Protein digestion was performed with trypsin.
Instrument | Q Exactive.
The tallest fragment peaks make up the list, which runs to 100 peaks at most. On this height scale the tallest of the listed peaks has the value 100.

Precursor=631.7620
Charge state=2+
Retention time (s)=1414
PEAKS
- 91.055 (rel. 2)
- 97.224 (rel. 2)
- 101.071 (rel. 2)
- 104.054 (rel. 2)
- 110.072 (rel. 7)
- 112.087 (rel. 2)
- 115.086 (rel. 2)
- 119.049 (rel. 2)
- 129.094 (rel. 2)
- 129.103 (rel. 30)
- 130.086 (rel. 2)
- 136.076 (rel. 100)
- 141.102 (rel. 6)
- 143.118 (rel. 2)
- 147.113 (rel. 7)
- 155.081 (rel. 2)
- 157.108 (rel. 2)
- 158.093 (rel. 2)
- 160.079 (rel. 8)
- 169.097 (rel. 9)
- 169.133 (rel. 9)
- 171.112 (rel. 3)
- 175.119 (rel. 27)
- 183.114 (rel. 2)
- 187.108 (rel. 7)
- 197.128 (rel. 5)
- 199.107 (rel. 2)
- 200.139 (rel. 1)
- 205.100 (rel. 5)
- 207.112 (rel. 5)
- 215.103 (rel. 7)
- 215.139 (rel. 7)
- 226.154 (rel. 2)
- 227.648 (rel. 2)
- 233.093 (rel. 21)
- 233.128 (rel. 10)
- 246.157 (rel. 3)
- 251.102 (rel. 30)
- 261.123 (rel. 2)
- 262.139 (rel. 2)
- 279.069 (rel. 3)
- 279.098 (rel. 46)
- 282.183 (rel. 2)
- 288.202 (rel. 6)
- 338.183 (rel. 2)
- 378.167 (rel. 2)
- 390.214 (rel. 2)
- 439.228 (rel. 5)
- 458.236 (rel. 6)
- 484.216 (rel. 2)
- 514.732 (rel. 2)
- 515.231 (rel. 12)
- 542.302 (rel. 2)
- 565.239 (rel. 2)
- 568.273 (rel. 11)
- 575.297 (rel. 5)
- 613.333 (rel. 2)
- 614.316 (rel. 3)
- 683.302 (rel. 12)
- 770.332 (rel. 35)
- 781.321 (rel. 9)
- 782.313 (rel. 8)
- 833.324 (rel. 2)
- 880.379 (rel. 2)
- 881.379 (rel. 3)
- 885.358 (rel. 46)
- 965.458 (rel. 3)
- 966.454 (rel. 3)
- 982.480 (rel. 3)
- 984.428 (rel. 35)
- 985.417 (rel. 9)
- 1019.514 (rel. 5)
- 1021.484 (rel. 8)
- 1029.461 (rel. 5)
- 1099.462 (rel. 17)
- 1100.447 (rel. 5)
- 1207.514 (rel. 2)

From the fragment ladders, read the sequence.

The precursor m/z of 631.7620 at charge 2+ translates to a neutral mass of 1261.509 Da.

y series, C-terminal end first, starting from the mass of water plus a proton (19.018):
y1 175.119: +156.101 = R
y2 338.183: +163.064 = Y
y3 439.228: +101.045 = T
y4 568.273: +129.045 = E
y5 683.302: +115.029 = D
y6 770.332: +87.030 = S
y7 885.358: +115.026 = D
y8 984.428: +99.070 = V
y9 1099.462: +115.034 = D
Remainder from the last y ion to MH+: 163.05 = Y

b ladder as read from the N-terminus, with a proton (1.007) as the base:
b2 279.098: +278.091 = a mass that would fit D + Y, or F + M, or M + M(+15.99)
b3 378.167: +99.069 = V

It matches YDVDSDETYR, which is 1261.510 Da by calculation.

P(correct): 0.99
Assigned peaks:
ion	m/z
R-17 immonium	112.087
Y immonium	136.076
y1-18	157.108
y1-17	158.093
y1	175.119
internal DV-28	187.108
internal DV	215.103
a2	251.102
b2	279.098
y2	338.183
b3	378.167
y3	439.228
y4	568.273
y5	683.302
y6	770.332
y7	885.358
y8	984.428
y9	1099.462